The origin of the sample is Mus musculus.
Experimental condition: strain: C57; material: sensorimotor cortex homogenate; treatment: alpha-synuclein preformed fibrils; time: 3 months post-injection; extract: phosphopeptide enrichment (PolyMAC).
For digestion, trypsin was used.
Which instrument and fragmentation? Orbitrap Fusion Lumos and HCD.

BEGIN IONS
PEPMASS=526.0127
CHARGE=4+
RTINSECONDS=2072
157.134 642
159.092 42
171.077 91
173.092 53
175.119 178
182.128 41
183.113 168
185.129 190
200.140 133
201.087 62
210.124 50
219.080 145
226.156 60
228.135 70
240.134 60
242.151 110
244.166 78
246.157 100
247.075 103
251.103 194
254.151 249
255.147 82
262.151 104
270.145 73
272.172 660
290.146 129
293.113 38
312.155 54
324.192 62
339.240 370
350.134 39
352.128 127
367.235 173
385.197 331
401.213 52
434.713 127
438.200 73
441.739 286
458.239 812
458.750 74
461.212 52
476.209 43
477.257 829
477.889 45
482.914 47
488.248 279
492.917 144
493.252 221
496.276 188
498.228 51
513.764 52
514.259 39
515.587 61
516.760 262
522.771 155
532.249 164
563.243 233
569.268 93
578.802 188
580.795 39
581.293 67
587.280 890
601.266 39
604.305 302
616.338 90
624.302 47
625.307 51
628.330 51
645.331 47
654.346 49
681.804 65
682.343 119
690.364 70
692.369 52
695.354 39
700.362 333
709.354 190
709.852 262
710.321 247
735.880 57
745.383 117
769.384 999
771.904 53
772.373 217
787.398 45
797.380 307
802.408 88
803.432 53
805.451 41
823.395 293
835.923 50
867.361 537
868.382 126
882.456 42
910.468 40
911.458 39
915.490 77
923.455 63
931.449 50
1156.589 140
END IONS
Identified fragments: 175.119 y1+; 246.157 y2+; 802.408 y7+; 931.449 y8+; 1156.589 y10+; 578.802 y10++; 628.330 y11++; 692.369 y12++; 735.880 y13++; 835.923 y15++; 581.293 y16+++; 247.075 b2+; 219.080 a2+
Interpretation: DMIAEASQVPKEPSKEDAR (confidence 90%)
Molecular formula: C87H145N25O33S
Calculated mass: 2100.0157 Da
Error: +2.8 ppm
Intensity explained: 8%
Backbone bonds with an ion: 11 of 18
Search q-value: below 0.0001
Organism: Mus musculus
Observed mass: 2100.022 Da
Order not fixed by the main ion series: D1-M2, E5-A6, P10-K11, P13-D17